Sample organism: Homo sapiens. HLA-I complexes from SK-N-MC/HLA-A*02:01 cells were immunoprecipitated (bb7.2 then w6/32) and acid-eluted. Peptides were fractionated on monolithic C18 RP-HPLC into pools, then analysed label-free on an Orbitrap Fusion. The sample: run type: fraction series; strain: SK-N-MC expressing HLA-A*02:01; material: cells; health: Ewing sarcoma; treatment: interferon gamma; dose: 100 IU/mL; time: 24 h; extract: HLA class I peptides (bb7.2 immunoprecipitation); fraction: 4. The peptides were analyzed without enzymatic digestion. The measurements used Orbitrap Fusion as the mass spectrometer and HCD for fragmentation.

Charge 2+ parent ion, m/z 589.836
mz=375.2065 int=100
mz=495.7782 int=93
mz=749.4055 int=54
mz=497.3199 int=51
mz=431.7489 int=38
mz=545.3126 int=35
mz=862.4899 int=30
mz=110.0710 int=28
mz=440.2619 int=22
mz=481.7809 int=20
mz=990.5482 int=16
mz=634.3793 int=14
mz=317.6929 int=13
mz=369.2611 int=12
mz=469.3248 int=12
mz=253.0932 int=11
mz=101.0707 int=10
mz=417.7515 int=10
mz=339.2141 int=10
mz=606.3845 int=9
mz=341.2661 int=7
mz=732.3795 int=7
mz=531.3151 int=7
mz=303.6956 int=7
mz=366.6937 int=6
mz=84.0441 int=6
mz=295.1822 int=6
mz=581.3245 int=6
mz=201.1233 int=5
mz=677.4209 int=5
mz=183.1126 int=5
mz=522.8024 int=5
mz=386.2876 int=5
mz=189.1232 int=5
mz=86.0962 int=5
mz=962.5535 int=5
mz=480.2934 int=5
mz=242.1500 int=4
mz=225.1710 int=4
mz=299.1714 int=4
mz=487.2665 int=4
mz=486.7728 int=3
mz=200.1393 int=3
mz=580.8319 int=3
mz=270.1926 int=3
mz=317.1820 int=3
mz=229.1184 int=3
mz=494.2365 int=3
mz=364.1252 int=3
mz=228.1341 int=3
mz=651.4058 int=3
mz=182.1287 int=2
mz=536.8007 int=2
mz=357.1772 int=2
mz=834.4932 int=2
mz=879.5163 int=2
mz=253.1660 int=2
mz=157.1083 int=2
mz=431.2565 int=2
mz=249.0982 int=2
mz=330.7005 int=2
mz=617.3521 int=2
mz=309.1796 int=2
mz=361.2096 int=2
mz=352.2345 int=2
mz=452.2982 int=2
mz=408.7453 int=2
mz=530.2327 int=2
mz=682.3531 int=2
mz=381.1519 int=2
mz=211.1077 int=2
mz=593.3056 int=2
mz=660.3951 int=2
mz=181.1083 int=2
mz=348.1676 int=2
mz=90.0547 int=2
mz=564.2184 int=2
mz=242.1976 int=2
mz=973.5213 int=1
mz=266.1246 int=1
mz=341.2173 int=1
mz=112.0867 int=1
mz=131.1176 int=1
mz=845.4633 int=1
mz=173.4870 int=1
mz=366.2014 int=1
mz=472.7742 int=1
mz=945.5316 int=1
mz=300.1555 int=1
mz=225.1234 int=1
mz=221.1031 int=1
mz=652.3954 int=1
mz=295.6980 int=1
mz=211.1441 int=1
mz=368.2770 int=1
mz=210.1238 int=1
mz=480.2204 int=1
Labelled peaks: 90.0547 (y1), 189.1232 (y2), 317.1820 (y3), 682.3531 (y6), 270.1926 (b2), 369.2611 (b3), 497.3199 (b4), 634.3793 (b5), 317.6929 (b5++), 749.4055 (b6), 375.2065 (b6++), 862.4899 (b7), 431.7489 (b7++), 990.5482 (b8), 495.7782 (b8++), 545.3126 (b9++), 299.1714 (y3-H2O), 300.1555 (y3-NH3), 253.1660 (b2-NH3), 352.2345 (b3-NH3), 480.2934 (b4-NH3), 617.3521 (b5-NH3), 309.1796 (b5-NH3++), 732.3795 (b6-NH3), 366.2014 (b6-H2O++), 366.6937 (b6-NH3++), 845.4633 (b7-NH3), 973.5213 (b8-NH3), 486.7728 (b8-H2O++), 487.2665 (b8-NH3++), 536.8007 (b9-NH3++), 242.1976 (a2), 341.2661 (a3), 469.3248 (a4), 606.3845 (a5), 834.4932 (a7), 962.5535 (a8), 580.8319 (precursor-H2O++), 581.3245 (precursor-NH3++), 200.1393 (int. VQ-CO), 201.1233 (int. DL-CO), 228.1341 (int. VQ), 229.1184 (int. DL), 242.1500 (int. LQ), 253.0932 (int. HD), 266.1246 (int. QH), 341.2173 (int. LVQ), 357.1772 (int. DLQ), 381.1519 (int. QHD), 480.2204 (int. VQHD), 494.2365 (int. QHDL), 84.0441 (immonium Q-NH3), 86.0962 (immonium L/I), 101.0707 (immonium Q), 110.0710 (immonium H), 112.0867 (immonium R-NH3)
Candidate sequences:
1. RLVQHDLQVA, 0.99
Mods: none
Molecular formula: C51H87N17O15
Calculated monoisotopic mass: 1177.6568 Da
Bond coverage: 8 of 9
Protein match: Coiled-coil domain-containing protein 50 (CCDC50, Q8IVM0)
Position in protein: 50-59